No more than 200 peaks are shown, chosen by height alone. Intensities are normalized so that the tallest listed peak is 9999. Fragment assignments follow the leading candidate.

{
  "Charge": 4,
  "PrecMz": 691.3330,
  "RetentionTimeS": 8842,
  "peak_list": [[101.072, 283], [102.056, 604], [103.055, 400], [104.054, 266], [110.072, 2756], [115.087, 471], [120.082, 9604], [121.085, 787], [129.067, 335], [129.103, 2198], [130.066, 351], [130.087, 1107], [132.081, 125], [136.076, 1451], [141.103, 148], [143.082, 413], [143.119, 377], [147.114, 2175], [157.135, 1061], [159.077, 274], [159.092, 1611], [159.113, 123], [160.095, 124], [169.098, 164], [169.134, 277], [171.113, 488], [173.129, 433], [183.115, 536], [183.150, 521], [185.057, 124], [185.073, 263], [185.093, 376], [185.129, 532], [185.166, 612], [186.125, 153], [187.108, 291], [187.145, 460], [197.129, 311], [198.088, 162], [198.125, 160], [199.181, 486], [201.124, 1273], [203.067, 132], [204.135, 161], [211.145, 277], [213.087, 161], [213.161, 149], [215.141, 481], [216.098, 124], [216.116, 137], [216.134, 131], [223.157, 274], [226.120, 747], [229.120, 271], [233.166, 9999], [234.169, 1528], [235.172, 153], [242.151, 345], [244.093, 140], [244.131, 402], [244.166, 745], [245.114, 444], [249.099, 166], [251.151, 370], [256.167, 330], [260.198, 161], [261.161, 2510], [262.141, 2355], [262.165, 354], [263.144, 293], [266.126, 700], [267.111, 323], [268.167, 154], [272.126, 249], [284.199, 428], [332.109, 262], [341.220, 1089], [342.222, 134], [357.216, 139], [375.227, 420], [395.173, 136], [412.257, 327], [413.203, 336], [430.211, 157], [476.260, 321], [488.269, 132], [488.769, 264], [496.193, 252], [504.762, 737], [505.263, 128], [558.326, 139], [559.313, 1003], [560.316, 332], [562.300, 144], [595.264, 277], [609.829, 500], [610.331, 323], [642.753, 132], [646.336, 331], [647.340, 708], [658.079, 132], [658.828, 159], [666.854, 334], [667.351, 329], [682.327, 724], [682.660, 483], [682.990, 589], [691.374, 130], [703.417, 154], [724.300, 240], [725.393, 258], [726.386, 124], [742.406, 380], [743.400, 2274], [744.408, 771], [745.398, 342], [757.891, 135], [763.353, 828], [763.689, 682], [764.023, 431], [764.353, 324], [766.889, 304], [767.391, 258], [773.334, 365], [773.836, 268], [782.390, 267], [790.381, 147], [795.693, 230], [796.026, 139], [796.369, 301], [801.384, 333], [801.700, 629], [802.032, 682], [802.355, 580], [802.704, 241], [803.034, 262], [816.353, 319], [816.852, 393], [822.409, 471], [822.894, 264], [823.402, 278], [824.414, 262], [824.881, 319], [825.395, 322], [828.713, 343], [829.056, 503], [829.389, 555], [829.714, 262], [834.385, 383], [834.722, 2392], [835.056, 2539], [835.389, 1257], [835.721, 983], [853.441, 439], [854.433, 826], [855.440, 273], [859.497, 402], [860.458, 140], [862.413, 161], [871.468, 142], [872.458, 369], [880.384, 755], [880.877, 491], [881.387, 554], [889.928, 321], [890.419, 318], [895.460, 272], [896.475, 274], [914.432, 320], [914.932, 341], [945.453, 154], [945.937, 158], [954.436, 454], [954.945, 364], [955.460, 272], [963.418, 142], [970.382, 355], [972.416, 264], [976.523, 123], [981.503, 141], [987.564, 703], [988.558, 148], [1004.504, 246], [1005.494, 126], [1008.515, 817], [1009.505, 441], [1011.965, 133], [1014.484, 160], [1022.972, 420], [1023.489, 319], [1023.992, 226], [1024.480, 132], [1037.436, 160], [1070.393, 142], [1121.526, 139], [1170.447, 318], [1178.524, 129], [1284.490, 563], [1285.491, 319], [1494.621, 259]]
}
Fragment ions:
| m/z | ion |
|---|---|
| 101.072 | imm. Q |
| 102.056 | imm. E |
| 104.054 | imm. M |
| 110.072 | imm. H |
| 120.082 | imm. F |
| 121.085 | imm. F 13C |
| 129.103 | y1-H2O |
| 130.087 | y1-NH3 |
| 147.114 | y1 |
| 159.092 | imm. W |
| 160.095 | imm. W 13C |
| 173.129 | SL-CO internal |
| 183.115 | SL-H2O internal |
| 183.150 | PL-CO internal |
| 185.093 | PS internal |
| 185.166 | IV-CO internal |
| 198.125 | QP-CO internal |
| 201.124 | SL internal |
| 211.145 | PL internal |
| 213.161 | IV internal |
| 216.098 | EN-CO internal |
| 223.157 | LH-CO internal |
| 226.120 | QP internal |
| 229.120 | LN[+0.9840] internal |
| 233.166 | a2 |
| 234.169 | a2 13C |
| 235.172 | a2 13C2 |
| 244.093 | EN internal |
| 244.131 | y2-H2O |
| 245.114 | y2-NH3 |
| 249.099 | HE-H2O internal |
| 251.151 | LH internal |
| 261.161 | b2 |
| 262.141 | y2 |
| 262.165 | b2 13C |
| 263.144 | y2 13C |
| 266.126 | HQ internal |
| 267.111 | HE internal |
| 272.126 | VDG internal |
| 357.216 | y3-H2O |
| 375.227 | y3 |
| 413.203 | PSLN[+0.9840] internal |
| 476.260 | PLHQ internal |
| 496.193 | DGWH internal |
| 504.762 | y9^2 |
| 505.263 | y9^2 13C |
| 559.313 | y5 |
| 560.316 | y5 13C |
| 609.829 | y11^2 |
| 610.331 | y11^2 13C |
| 646.336 | y6 |
| 666.854 | y12^2 |
| 667.351 | y12^2 13C |
| 682.327 | y18^3 |
| 682.660 | y18^3 13C |
| 682.990 | y18^3 13C2 |
| 725.393 | y7-H2O |
| 743.400 | y7 |
| 744.408 | y7 13C |
| 757.891 | y14-H2O^2 |
| 763.353 | y20^3 |
| 763.689 | y20^3 13C |
| 764.023 | y20^3 13C2 |
| 764.353 | y20^3 13C3 |
| 766.889 | y14^2 |
| 767.391 | y14^2 13C |
| 801.700 | y21^3 |
| 802.032 | y21^3 13C |
| 834.385 | b22^3 |
| 834.722 | y22^3 |
| 835.056 | y22^3 13C |
| 835.389 | y22^3 13C2 |
| 835.721 | y22^3 13C3 |
| 853.441 | y8-H2O |
| 854.433 | y8-NH3 |
| 855.440 | y8-NH3 13C |
| 871.468 | y8 |
| 889.928 | y16^2 |
| 945.453 | y17-H2O^2 |
| 945.937 | y17-NH3^2 |
| 954.436 | y17^2 |
| 954.945 | y17^2 13C |
| 1008.515 | y9 |
| 1014.484 | y18-NH3^2 |
| 1022.972 | y18^2 |
ID: FIVDGWHEMDAENPLHQPSPSLN[+0.9840]K, probability 99%
Molecular formula: C123H180N32O39S; Calculated mass: 2761.2806 Da; From protein: Hydroxyacyl-coenzyme A dehydrogenase, mitochondrial (HADH, Q16836); Location: 272-295; Taxon: Homo sapiens; Order not shown by the fragments: F1-I2, G5-W6, M9-D10, A11-E12, P14-L15, P20-S21

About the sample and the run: Taxon: Homo sapiens. Sample details: method: Q Exactive, LC-MS/MS. For digestion, trypsin was used. MS2 fragmentation method: HCD.